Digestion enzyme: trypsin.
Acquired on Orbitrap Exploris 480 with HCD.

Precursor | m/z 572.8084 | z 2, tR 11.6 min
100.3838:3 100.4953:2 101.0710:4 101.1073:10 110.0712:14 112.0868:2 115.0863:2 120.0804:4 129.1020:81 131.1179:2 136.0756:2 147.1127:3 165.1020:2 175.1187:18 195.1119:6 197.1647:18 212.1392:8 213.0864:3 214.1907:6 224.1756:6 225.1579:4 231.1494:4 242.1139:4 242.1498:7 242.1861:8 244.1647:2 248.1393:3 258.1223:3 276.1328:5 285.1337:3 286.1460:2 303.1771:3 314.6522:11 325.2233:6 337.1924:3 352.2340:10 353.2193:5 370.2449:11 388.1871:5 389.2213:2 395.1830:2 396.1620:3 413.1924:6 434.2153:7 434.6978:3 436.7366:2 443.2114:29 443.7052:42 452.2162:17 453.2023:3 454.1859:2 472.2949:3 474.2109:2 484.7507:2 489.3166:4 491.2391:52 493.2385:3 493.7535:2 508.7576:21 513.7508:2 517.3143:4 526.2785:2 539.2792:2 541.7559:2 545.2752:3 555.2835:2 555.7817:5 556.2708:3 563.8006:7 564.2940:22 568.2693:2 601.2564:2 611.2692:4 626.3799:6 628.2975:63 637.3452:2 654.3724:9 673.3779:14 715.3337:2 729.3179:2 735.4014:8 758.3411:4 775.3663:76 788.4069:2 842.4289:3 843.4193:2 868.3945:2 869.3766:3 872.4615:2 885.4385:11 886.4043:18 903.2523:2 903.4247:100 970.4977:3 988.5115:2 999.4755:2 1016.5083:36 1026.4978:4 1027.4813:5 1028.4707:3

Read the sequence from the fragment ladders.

Charge 2+ and m/z 572.8084 put the neutral mass of the precursor at 1143.602 Da.

Stepping through the y ions from the C-terminus, beginning from water plus a proton (19.018):
y1 175.1187: +156.1009 = R
y2 303.1771: +128.0584 = Q
y3 434.2153: +131.0382 = M
y4 491.2391: +57.0238 = G
y5 628.2975: +137.0584 = H
y6 775.3663: +147.0688 = F
y7 903.4247: +128.0584 = Q
y8 1016.5083: +113.0836 = L/I
Step from the last y ion to MH+: 128.10 = K

b ions in order from the N-terminus, measured from a proton (1.007):
b2 242.1861: +241.1788 = a gap (could be K + L/I, in either order)
b3 370.2449: +128.0588 = Q
b4 517.3143: +147.0694 = F
b5 654.3724: +137.0581 = H
b7 842.4289: +188.0565 = a gap (could be G + M, in either order)
b8 970.4977: +128.0688 = Q
Gap between the last b ion and the whole peptide (MH+, less water): 156.10 = R

The matched peptide reads KIQFHGMQR and has a calculated mass of 1143.597 Da. These steps cannot tell L from I.

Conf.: confident
Interpreted peaks:
- y1, 175.1187
- y2, 303.1771
- y3, 434.2153
- y4, 491.2391
- y5, 628.2975
- y5(2+), 314.6522
- y6, 775.3663
- y6(2+), 388.1871
- y7, 903.4247
- y7(2+), 452.2162
- y8, 1016.5083
- y8(2+), 508.7576
- b2, 242.1861
- b3, 370.2449
- b4, 517.3143
- b5, 654.3724
- b7, 842.4289
- b8, 970.4977
- y4-NH3, 474.2109
- y5-NH3, 611.2692
- y6-NH3, 758.3411
- y7-NH3, 886.4043
- y7-NH3(2+), 443.7052
- y8-NH3, 999.4755
- b2-H2O, 224.1756
- b2-NH3, 225.1579
- b3-H2O, 352.2340
- b3-NH3, 353.2193
- b5-NH3, 637.3452
- a1, 101.1073
- a2, 214.1907
- a4, 489.3166
- a5, 626.3799
- p-H2O(2+), 563.8006
- p-NH3(2+), 564.2940
- int(IQ), 242.1498
- int(QF-CO), 248.1393
- int(QF), 276.1328
- int(FH), 285.1337
- int(IQF), 389.2213
- int(QFH), 413.1924
- int(HGMQ), 454.1859
- int(IQFH), 526.2785
- Imm-Q, 101.0710
- Imm-H, 110.0712
- Imm-R-NH3, 112.0868
- Imm-F, 120.0804